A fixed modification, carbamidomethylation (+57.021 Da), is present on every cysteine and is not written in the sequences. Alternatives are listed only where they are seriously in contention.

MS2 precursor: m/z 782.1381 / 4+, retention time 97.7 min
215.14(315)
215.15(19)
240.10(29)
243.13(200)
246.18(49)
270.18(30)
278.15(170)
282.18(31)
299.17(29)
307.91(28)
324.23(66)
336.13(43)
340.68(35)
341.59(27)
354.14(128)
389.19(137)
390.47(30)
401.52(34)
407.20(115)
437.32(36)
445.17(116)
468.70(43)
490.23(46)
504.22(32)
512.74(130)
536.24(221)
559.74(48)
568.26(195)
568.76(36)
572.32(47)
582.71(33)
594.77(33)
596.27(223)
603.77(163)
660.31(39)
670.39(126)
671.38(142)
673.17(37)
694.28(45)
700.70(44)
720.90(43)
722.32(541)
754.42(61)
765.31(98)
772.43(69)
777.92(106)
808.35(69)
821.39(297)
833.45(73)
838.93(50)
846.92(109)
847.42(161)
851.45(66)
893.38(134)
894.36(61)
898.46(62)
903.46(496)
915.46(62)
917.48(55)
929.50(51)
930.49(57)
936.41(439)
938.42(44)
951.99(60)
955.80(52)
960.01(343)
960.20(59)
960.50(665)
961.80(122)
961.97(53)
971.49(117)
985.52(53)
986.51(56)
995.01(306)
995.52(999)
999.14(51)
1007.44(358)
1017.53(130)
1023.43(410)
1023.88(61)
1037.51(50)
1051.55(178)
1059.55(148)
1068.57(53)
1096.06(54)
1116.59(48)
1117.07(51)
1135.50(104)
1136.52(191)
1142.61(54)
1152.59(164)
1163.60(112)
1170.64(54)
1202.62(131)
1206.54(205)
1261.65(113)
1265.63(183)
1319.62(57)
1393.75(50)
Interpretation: LESEHPDQAQAILSRLAEISDVWEEMK isolated at M+1
Chance of being right: 0.90
Calculated monoisotopic mass: 3123.5183 Da
Matched intensity: 64%
Organism: Homo sapiens
Measured neutral mass: 3124.523 Da (M+1 peak)
Stretches of unproven order: L1-E2, S3-H5, P6-D7, S14-A17, S20-D21, M26-K27
Ion assignments: [(215.14, "a2"), (243.13, "b2"), (278.15, "y2"), (336.13, "internal SEH-H2O"), (354.14, "internal SEH"), (389.19, "y3-H2O"), (407.20, "y3"), (445.17, "internal WEE"), (468.70, "b8++"), (504.22, "b9++"), (536.24, "y4"), (559.74, "b10-NH3++"), (568.26, "b10++"), (594.77, "b11-H2O++"), (596.27, "b5"), (603.77, "b11++"), (660.31, "b12++"), (722.32, "y5"), (808.35, "b7"), (821.39, "y6"), (846.92, "y14++"), (847.42, "y14++ M+1"), (903.46, "y15++"), (930.49, "b17++"), (936.41, "b8"), (960.01, "y16++"), (986.51, "b18-NH3++"), (995.01, "b18++"), (995.52, "y17++"), (1007.44, "b9"), (1023.43, "y8"), (1051.55, "b19++"), (1059.55, "y18++"), (1135.50, "b10"), (1136.52, "y9"), (1152.59, "b21++"), (1206.54, "b11"), (1319.62, "b12")]

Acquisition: Species: Homo sapiens. Experimental condition: strain: U2OS; treatment: hydroxyurea; time: 24 h; extract: His10-SUMO-2 conjugate purification (denaturing). Proteins were cut into peptides with trypsin. Fragmented by HCD.